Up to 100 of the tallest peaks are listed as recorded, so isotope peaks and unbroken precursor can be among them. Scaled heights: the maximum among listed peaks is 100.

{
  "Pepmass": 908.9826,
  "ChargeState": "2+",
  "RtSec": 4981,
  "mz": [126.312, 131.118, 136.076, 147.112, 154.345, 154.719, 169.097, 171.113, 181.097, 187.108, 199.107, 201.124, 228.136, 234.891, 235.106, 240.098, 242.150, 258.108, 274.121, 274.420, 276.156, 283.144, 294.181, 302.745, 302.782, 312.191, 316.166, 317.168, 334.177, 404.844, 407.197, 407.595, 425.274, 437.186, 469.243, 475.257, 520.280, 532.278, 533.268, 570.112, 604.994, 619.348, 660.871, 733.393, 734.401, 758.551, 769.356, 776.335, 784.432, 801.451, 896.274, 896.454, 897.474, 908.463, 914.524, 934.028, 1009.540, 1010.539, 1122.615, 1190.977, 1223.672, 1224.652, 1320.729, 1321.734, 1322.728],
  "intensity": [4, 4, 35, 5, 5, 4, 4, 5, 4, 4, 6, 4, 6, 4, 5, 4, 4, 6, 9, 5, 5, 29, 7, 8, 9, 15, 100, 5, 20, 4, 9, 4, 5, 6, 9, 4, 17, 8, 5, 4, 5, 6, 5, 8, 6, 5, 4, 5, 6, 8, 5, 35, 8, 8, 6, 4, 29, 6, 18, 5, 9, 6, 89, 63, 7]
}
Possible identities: {"VSFYPTLLYNVLMEK": "99%"}
Elemental formula: C87H133N17O23S
Calculated mass: 1815.9481 Da
Explained intensity: 71%
Backbone bonds with an ion: 13 of 14
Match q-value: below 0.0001
Protein: Phosphatidylglycerophosphatase and protein-tyrosine phosphatase 1 (PTPMT1, Q86BN8)
Position in protein: 11-25
Neutral mass: 1815.951 Da
Peaks accounted for: 136.076 is immonium Y | 147.112 is y1 | 169.097 is b2-H2O | 171.113 is internal PT-CO | 181.097 is internal PT-H2O | 187.108 is b2 | 199.107 is internal PT | 235.106 is internal SF | 276.156 is y2 | 294.181 is internal PTL-H2O | 312.191 is internal PTL | 316.166 is b3-H2O | 317.168 is b3-H2O+i | 334.177 is b3 | 407.197 is y3 | 425.274 is internal PTLL | 475.257 is internal YPTL | 520.280 is y4 | 619.348 is y5 | 660.871 is y11(2+) | 733.393 is y6 | 734.401 is y6+i | 896.454 is y7 | 1009.540 is y8 | 1010.539 is y8+i | 1122.615 is y9 | 1223.672 is y10 | 1320.729 is y11 | 1321.734 is y11+i | 1322.728 is y11+2i

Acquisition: Taxon: Drosophila melanogaster. Recorded for this sample: material: flight muscle. Proteolytic enzyme: trypsin. Instrument: Q Exactive HF; fragmentation: HCD.